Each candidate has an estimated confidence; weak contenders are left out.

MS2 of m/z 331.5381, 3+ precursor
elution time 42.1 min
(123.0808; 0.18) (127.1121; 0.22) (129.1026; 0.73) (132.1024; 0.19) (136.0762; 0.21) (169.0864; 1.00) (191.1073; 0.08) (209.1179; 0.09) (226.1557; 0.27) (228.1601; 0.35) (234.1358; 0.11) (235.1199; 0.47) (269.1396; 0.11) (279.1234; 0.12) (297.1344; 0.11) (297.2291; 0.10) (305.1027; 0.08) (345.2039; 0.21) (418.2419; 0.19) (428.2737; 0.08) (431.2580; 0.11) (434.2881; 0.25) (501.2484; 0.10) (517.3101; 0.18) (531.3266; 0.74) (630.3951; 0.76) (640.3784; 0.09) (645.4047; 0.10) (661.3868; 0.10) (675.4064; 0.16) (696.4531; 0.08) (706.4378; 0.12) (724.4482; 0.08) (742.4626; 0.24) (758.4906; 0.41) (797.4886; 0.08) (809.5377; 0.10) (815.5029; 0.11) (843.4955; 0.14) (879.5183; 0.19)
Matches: {"HPKVGRVSI": "confident, 99%"}
Modified residues: none
Monoisotopic mass: 991.5927 Da
Mass error: -0.2 ppm
Share of listed intensity explained: 36%
Cleavages seen: 6 of 8
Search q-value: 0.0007
Protein: Double-stranded RNA-specific adenosine deaminase (ADAR, P55265)
Position in protein: 1103-1111
Fragment matches:
(123.0808; 0.18)(none) (127.1121; 0.22)(none) (129.1026; 0.73)(none) (132.1024; 0.19)(y1) (136.0762; 0.21)(none) (169.0864; 1.00)(none) (191.1073; 0.08)(none) (209.1179; 0.09)(none) (226.1557; 0.27)(none) (228.1601; 0.35)(none) (234.1358; 0.11)(none) (235.1199; 0.47)(b2) (269.1396; 0.11)(none) (279.1234; 0.12)(none) (297.1344; 0.11)(none) (297.2291; 0.10)(none) (305.1027; 0.08)(none) (345.2039; 0.21)(b3-H2O) (418.2419; 0.19)(none) (428.2737; 0.08)(y8(2+)) (431.2580; 0.11)(b8(2+)) (434.2881; 0.25)(none) (501.2484; 0.10)(none) (517.3101; 0.18)(none) (531.3266; 0.74)(y5) (630.3951; 0.76)(y6) (640.3784; 0.09)(none) (645.4047; 0.10)(none) (661.3868; 0.10)(none) (675.4064; 0.16)(b6) (696.4531; 0.08)(none) (706.4378; 0.12)(none) (724.4482; 0.08)(none) (742.4626; 0.24)(none) (758.4906; 0.41)(y7) (797.4886; 0.08)(none) (809.5377; 0.10)(none) (815.5029; 0.11)(none) (843.4955; 0.14)(b8-H2O) (879.5183; 0.19)(none)

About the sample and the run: The origin of the sample is Homo sapiens. The experiment did not involve protease digestion of the sample. Acquisition instrument: orbitrap.